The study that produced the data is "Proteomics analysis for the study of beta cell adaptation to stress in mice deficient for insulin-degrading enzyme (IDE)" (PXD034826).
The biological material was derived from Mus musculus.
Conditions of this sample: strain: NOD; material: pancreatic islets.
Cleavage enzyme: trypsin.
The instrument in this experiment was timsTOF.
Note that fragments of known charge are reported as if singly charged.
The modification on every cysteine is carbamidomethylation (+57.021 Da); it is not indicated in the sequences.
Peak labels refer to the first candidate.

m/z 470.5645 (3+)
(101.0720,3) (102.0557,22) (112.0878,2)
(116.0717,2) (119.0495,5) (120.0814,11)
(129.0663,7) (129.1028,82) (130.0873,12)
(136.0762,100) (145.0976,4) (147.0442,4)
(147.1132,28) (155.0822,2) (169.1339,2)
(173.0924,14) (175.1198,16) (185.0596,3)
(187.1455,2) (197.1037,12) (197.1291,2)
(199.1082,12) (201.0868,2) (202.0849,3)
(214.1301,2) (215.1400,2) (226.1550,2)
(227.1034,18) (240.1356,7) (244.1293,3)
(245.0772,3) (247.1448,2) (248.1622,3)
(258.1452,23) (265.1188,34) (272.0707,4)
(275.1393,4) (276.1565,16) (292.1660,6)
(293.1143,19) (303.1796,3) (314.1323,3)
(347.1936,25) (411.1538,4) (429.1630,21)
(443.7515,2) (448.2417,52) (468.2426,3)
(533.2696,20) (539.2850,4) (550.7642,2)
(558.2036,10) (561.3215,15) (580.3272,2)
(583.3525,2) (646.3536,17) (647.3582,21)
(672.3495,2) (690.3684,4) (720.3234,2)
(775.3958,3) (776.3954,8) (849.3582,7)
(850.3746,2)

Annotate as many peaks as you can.
102.0557 is imm. E; 129.1028 is y(1)-18; 130.0873 is y(1)-17; 136.0762 is imm. Y; 145.0976 is TA-28 internal; 147.1132 is y(1); 155.0822 is TA-18 internal; 173.0924 is TA internal; 187.1455 is LT-28 internal; 197.1291 is LT-18 internal; 199.1082 is PE-28 internal; 201.0868 is AE internal; 215.1400 is LT internal; 226.1550 is KP internal; 227.1034 is PE internal; 245.0772 is DE internal; 258.1452 is y(2)-18; 275.1393 is b(2)-17; 276.1565 is y(2); 292.1660 is b(2); 347.1936 is y(3); 429.1630 is PESD internal; 448.2417 is y(4); 550.7642 is y(10)-18^2; 558.2036 is PESDE internal; 561.3215 is y(5); 690.3684 is y(6); 720.3234 is b(6); 849.3582 is b(7)

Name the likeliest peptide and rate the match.
YKPESDELTAEK
Reliability: near certain

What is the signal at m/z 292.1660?
m/z 292.1660: b(2), the first 2 residues (YK), charge 1+.

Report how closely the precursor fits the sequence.
From the calculated m/z, 470.5647, an error of -0.4 ppm follows.

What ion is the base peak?
The ion imm. Y accounts for m/z 136.0762: the immonium ion of tyrosine.

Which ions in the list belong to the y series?
y1, y2, y3, y4, y5 and y6.